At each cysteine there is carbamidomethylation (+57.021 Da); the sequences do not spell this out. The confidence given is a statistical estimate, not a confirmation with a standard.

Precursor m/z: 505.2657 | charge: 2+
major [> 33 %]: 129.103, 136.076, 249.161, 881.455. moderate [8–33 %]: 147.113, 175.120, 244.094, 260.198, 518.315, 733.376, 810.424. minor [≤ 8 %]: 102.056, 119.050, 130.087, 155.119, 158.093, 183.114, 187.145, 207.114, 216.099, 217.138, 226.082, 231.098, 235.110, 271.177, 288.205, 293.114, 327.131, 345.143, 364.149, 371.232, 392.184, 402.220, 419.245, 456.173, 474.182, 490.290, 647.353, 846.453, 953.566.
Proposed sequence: YINETEIK, confident, 99%
Calculated mass: 1008.5128 Da; Explained intensity: 63%; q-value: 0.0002; From protein: RNA-binding protein KhpB N-terminal domain-containing protein (HMPREF9195_00322, A0AA87TH49); Protein positions: 567-574; Order taken from the database: N3-E4, T5-E6
Fragment assignments: 102.056: imm E, 129.103: y1-H2O, 130.087: y1-NH3, 136.076: imm Y, 147.113: y1, 216.099: internal NE-CO, 226.082: internal NE-H2O, 231.098: internal ET, 244.094: internal NE, 249.161: a2, 260.198: y2, 327.131: internal NET-H2O, 345.143: internal NET, 371.232: y3-H2O, 474.182: internal NETE, 490.290: y4, 733.376: y6, 846.453: y7
Looks chimeric with: KAYEVMIR (2+), giving 175.120: y1, 288.205: y2, 419.245: y3, 518.315: y4, 647.353: y5, 810.424: y6, 881.455: y7

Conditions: Conditions of this sample: material: cell pellet. Digestion protease: trypsin. Note that the instrument was Q Exactive.